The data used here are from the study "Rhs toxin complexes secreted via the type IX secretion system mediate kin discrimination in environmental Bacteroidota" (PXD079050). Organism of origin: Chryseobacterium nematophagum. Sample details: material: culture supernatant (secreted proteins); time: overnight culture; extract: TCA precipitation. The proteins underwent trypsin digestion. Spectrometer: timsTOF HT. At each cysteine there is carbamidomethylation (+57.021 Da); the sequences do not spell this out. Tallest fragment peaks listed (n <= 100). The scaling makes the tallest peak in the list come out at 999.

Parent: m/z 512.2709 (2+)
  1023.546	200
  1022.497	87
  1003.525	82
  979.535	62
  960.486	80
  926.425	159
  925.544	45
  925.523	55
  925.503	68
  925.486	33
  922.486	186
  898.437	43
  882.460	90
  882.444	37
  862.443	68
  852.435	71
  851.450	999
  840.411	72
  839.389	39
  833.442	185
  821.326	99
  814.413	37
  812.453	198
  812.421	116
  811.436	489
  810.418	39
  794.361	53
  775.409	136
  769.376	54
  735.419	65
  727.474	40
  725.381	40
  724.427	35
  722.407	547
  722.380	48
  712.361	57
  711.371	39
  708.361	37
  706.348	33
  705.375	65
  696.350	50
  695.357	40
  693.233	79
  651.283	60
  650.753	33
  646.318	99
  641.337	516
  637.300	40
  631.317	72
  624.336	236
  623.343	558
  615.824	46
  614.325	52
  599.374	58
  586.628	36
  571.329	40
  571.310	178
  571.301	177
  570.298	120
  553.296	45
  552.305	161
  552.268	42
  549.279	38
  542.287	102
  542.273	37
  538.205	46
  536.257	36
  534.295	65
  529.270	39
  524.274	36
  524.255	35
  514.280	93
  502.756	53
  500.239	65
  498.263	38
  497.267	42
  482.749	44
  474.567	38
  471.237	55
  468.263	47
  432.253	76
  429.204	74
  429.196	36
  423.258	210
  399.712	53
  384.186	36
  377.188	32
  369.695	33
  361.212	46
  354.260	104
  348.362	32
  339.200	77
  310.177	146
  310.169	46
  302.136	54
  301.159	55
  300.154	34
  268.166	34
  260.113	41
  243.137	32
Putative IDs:
1. TAEVAELYK: very strong, 99%
Mods: none | Molecular formula: C46H74N10O16 | Calculated monoisotopic mass: 1022.5284 Da
Peaks accounted for:
- 851.450: y(7)
- 623.343: y(5)
- 722.407: y(6)
- 423.258: y(3)
- 922.486: y(8)
- 833.442: y(7)-H2O
- 552.305: y(4)
- 310.177: y(2)
- 534.295: y(4)-H2O
- 705.375: y(6)-NH3
- 302.136: b(3)
- 696.350: b(7)-H2O
- 429.196: int(EVAE)
- 300.154: int(AEV)